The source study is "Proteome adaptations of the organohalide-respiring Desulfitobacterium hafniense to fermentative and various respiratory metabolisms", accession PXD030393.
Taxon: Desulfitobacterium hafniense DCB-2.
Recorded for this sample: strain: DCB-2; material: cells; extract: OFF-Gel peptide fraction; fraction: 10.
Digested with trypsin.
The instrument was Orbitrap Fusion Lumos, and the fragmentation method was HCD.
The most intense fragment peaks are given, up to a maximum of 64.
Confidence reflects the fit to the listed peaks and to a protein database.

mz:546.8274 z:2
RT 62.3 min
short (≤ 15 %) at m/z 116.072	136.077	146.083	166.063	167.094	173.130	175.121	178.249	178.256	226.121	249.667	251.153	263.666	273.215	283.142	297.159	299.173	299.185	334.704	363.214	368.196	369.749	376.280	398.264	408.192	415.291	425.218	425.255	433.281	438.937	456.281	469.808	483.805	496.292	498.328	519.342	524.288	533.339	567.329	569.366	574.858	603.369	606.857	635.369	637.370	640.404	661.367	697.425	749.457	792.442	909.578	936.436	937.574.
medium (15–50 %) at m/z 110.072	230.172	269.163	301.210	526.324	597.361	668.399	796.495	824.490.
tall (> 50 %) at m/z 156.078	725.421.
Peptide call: [TMT6plex]-APQAAGVIH
Posterior probability: 99%
Mods: a TMT 6/10/11-plex tag on the N-terminus
Molecular formula: C46[13C]4H82N13[15N]O13
Theoretical neutral mass: 1091.6290 Da
Explained intensity: 83%
Bonds covered: 8 of 8
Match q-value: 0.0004
Measured neutral mass: 1091.640 Da
Cleavage: one end was not made by the enzyme
Fragment annotation: 156.078 = y_1 +H | 269.163 = y_2 +I | 425.255 = y_4 +GV | 496.292 = y_5 +A | 567.329 = y_6 +A | 792.442 = y_8 +PQ | 301.210 = b_1 +[TMT6plex]-A | 398.264 = b_2 +P | 526.324 = b_3 +Q | 597.361 = b_4 +A | 668.399 = b_5 +A | 725.421 = b_6 +G | 824.490 = b_7 +V | 937.574 = b_8 +I | 251.153 = y_2-H2O | 273.215 = a_1 | 498.328 = a_3 | 569.366 = a_4 | 640.404 = a_5 | 697.425 = a_6 | 796.495 = a_7 | 909.578 = a_8 | 226.121 = internal-PQ | 297.159 = internal-PQA | 299.173 = internal-AAGV | 368.196 = internal-PQAA | 425.218 = internal-PQAAG | 524.288 = internal-PQAAGV | 110.072 = immonium H | 230.172 = whole tag